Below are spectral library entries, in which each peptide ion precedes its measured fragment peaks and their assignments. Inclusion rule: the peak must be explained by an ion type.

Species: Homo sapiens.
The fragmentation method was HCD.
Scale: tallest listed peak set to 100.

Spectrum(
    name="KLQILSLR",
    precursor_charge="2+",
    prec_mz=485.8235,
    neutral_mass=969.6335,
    ms2={158.092: (4, "y1-NH3"), 175.119: (21, "y1"), 201.123: (3, "internal-LS"), 214.155: (3, "internal-LQ-CO"), 224.175: (9, "b2-H2O"), 225.159: (7, "b2-NH3"), 242.149: (13, "internal-LQ"), 242.186: (10, "b2"), 271.176: (4, "y2-NH3"), 288.203: (4, "y2"), 352.234: (10, "b3-H2O"), 353.216: (6, "b3-NH3"), 355.233: (7, "internal-LQI"), 356.229: (8, "y6-H2O++"), 358.208: (5, "y3-NH3"), 370.245: (4, "b3"), 375.234: (17, "y3"), 455.333: (2, "a4"), 471.292: (4, "y4-NH3"), 477.311: (8, "parent-NH3++"), 483.328: (3, "b4"), 488.318: (37, "y4"), 601.402: (53, "y5"), 711.450: (12, "y6-H2O"), 712.437: (19, "y6-NH3"), 729.460: (100, "y6"), 825.522: (3, "y7-NH3"), 842.545: (70, "y7")}
)
Confidence: 99%

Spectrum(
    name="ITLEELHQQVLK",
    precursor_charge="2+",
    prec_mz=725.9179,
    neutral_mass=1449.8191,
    ms2={129.102: (30, "y1-H2O"), 147.113: (20, "y1"), 187.144: (32, "a2"), 215.139: (65, "b2"), 260.196: (27, "y2"), 310.214: (34, "b3-H2O"), 372.175: (18, "internal-LEE"), 615.380: (37, "y5"), 618.851: (90, "y10++"), 669.372: (71, "y11++"), 752.438: (100, "y6"), 865.532: (34, "y7"), 994.564: (74, "y8"), 1092.571: (68, "b9"), 1123.597: (32, "y9"), 1191.634: (25, "b10")}
)
Confidence: 99%